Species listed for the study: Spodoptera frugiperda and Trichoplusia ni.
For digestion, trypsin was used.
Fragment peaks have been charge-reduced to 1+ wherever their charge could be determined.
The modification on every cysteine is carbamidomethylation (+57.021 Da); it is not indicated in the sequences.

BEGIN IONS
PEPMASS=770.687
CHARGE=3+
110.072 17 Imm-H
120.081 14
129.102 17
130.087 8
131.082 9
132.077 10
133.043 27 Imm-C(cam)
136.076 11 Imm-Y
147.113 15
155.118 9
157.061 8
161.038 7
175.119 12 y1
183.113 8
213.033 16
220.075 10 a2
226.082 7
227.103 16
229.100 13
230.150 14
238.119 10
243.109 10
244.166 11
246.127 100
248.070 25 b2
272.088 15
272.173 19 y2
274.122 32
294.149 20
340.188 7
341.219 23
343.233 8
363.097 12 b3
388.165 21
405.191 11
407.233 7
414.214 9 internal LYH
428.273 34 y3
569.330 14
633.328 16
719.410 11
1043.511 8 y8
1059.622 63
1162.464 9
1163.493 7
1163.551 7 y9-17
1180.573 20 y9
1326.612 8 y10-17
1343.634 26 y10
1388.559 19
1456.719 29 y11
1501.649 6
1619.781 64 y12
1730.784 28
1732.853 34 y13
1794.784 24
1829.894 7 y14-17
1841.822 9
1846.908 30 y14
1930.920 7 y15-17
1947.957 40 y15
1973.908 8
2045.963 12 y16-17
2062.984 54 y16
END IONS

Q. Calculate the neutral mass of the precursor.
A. It is 2309.039 Da, since (m/z − 1.00728) × 3 gives that value.

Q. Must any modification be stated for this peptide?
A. Nope.

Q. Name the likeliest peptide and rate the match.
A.
  SCDTNLYLYHEELEDRPR, 99%

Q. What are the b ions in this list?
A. b2 and b3.

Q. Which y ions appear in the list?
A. y1, y2, y3, y8, y9, y10, y11, y12, y13, y14, y15 and y16.

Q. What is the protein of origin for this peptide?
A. Solute carrier family 12 member 6 isoform X1 (LOC118274591, A0A9R0EZ79, Spodoptera frugiperda), residues 67 to 84.

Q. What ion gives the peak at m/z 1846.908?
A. m/z: 1846.908 | Ion: y14 | Description: the last 14 residues (NLYLYHEELEDRPR), charge 1+